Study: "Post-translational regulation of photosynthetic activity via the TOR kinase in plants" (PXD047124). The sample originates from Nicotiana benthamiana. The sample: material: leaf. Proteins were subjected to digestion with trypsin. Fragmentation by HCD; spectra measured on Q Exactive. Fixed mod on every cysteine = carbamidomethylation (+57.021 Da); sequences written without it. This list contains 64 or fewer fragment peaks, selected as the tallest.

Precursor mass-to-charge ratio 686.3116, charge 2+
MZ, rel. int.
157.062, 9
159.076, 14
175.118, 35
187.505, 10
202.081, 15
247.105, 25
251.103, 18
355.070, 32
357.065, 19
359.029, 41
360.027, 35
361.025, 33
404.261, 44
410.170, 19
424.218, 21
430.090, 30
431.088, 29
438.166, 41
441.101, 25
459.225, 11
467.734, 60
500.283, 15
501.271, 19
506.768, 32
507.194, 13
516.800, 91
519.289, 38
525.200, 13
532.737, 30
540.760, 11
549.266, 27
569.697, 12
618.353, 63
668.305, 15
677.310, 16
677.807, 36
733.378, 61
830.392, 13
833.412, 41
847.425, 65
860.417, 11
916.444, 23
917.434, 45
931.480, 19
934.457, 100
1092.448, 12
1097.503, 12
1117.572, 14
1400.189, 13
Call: [Gln->pyro-Glu]-QYYSNDVDRTK
Reliability: firm
Next best: none
Modifications: cyclisation to pyroglutamate on the N-terminus
Formula: C59H86N16O22
Monoisotopic mass: 1370.6103 Da
Intensity explained: 57%
Bond coverage: 7 of 10
Ions assigned:
202.081  internal SN
247.105  a(2)
251.103  internal YS
404.261  y(3)
410.170  a(3)
424.218  y(7)^2+
438.166  b(3)
459.225  y(8)-NH3^2+
467.734  y(8)^2+
501.271  y(4)-H2O
507.194  b(4)-H2O
519.289  y(4)
525.200  b(4)
540.760  y(9)-NH3^2+
549.266  y(9)^2+
618.353  y(5)
677.310  parent-H2O^2+
677.807  parent-NH3^2+
733.378  y(6)
830.392  y(7)-NH3
847.425  y(7)
916.444  y(8)-H2O
917.434  y(8)-NH3
934.457  y(8)
1097.503  y(9)